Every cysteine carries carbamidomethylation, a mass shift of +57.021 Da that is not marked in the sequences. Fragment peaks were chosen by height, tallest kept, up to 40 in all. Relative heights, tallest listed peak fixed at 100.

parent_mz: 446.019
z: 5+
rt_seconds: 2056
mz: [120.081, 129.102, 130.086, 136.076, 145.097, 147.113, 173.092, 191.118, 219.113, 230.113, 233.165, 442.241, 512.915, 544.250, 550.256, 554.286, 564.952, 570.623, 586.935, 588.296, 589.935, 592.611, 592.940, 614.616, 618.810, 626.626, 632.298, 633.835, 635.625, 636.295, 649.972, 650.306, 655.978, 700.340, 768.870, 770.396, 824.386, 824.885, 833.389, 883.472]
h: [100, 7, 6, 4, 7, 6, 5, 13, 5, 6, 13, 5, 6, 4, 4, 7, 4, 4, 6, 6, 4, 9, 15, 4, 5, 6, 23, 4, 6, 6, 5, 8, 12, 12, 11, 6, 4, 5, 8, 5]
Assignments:
| m/z | ion |
|---|---|
| 147.113 | y1 +K |
| 770.396 | y6 |
| 883.472 | y7 +I |
| 442.241 | y7²⁺ |
| 554.286 | y9²⁺ +SH |
| 618.810 | y10²⁺ +E |
| 700.340 | y11²⁺ +Y |
| 768.870 | y12²⁺ +H |
| 512.915 | y12³⁺ |
| 833.389 | y13²⁺ +E |
| 632.298 | y15³⁺ +TQ |
| 655.978 | y16³⁺ +A |
| 129.102 | y1-H2O |
| 130.086 | y1-NH3 |
| 824.386 | y13-H2O²⁺ |
| 233.165 | a2 |
| 145.097 | internal-AT-CO |
| 173.092 | internal-AT |
| 191.118 | internal-FA-CO |
| 219.113 | internal-FA |
| 230.113 | internal-TQ |
| 120.081 | imm. F |
| 136.076 | imm. Y |
| 824.885 | y13-H2O²⁺+i |
Shortlist:
#1 IFATQEHYESHIQRHSDK (prob. 99%)
PTMs: none
Chemical formula: C97H144N30O31
Calculated mass: 2225.0614 Da
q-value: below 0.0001
Protein's organism: Trichoplusia ni
Measured neutral mass: 2225.059 Da
Residues the ladder does not order: I1-F2, T4-Q5, S10-H11, Q13-D17

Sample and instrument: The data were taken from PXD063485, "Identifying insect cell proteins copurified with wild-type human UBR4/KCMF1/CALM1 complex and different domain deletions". Taxonomy: Trichoplusia ni. Sample details: strain: High Five cells; material: purified recombinant human UBR4/KCMF1/CALM1 complex with copurified insect proteins; extract: HisTrap affinity and size-exclusion purification. Proteins were cut into peptides with trypsin. Mass spectrometer: Orbitrap Exploris 480. Fragmentation method: HCD.